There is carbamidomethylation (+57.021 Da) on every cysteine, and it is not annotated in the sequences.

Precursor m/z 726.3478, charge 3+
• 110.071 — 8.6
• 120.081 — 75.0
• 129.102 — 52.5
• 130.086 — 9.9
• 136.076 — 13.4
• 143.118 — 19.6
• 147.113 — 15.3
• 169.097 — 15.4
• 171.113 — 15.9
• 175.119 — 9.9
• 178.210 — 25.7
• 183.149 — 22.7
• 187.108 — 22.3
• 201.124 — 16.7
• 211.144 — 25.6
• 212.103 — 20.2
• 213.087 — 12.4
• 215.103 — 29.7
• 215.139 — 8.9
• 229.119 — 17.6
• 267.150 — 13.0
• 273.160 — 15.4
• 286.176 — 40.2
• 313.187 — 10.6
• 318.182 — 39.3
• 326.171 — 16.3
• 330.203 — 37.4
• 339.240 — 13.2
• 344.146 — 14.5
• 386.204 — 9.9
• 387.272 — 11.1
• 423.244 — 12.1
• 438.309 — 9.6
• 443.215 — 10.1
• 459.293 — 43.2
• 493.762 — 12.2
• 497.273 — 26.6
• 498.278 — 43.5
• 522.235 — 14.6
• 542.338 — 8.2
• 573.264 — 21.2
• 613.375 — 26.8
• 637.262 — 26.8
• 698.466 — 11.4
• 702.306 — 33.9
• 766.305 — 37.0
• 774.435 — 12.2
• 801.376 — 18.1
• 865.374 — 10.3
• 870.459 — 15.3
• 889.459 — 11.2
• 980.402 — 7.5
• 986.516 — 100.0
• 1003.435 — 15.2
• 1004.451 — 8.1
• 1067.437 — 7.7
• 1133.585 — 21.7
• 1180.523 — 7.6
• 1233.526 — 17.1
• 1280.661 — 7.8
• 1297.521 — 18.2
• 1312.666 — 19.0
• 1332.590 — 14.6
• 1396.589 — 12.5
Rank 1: VDLDPIKVTESDVEDEM(+15.99)AR [99%]
Modifications: oxidation on M17 | Elemental formula: C90H149N23O37S | Calculated mass: 2176.0205 Da | Precursor mass error: +0.5 ppm | Precursor neutral mass: 2176.022 Da | Residues whose order the peaks leave open: V1-D2, L3-D4, P5-K7, T9-E10, E16-A18
Assignments: 175.119 (y1) | 187.108 (a2) | 215.103 (b2) | 443.215 (b4) | 522.235 (y4) | 573.264 (y5-CH4SO) | 637.262 (y5) | 702.306 (y6-CH4SO) | 766.305 (y6) | 801.376 (y7-CH4SO) | 865.374 (y7) | 980.402 (y8) | 1003.435 (y9-CH4SO) | 1004.451 (y9-CH4SO iso1) | 1067.437 (y9) | 1233.526 (y11-CH4SO) | 1297.521 (y11) | 1312.666 (b12) | 1332.590 (y12-CH4SO) | 1396.589 (y12)

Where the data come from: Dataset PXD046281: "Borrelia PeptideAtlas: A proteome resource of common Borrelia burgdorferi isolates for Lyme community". In terms of species, the sample is from Borreliella burgdorferi.